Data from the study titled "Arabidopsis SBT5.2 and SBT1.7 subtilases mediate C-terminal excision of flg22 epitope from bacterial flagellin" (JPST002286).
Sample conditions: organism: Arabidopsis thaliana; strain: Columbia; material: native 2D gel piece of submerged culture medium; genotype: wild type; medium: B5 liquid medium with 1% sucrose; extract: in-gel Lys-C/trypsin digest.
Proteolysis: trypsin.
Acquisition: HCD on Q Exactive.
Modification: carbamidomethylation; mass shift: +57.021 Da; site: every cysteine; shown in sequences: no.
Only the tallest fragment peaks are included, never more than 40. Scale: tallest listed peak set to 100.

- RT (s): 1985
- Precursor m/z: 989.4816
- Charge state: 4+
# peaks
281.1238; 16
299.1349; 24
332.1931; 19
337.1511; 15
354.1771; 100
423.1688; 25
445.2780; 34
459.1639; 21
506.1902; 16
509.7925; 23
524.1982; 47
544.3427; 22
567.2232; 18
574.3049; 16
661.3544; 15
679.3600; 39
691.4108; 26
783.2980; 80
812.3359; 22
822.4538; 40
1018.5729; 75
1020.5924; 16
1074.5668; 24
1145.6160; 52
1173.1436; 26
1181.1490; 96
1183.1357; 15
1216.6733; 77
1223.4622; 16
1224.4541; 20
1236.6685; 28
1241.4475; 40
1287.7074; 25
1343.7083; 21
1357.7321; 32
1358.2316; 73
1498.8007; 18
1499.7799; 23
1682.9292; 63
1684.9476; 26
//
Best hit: MQYGSTDPNSCPQQPLMVTHPNLAAPTPVMFVLANK
Certainty: fairly high
Modifications: only the fixed ones
Monoisotopic mass: 3953.8937 Da
Backbone bonds with an ion: 14 of 35
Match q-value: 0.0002
What each peak is: 332.1931 (y3), 445.2780 (y4), 544.3427 (y5), 691.4108 (y6), 822.4538 (y7), 1018.5729 (y9), 509.7925 (y9^2), 1216.6733 (y11), 1287.7074 (y12), 1682.9292 (y16), 1181.1490 (y22^2), 1357.7321 (y25^2), 423.1688 (b3), 567.2232 (b5), 783.2980 (b7), 1241.4475 (b11), 1236.6685 (y23-17^2), 281.1238 (internal PNS-18), 299.1349 (internal PNS), 354.1771 (internal PQQ), 459.1639 (internal PNSC), 574.3049 (internal PVMFV), 679.3600 (internal PLMVTH), 1358.2316 (y25^2 M+1)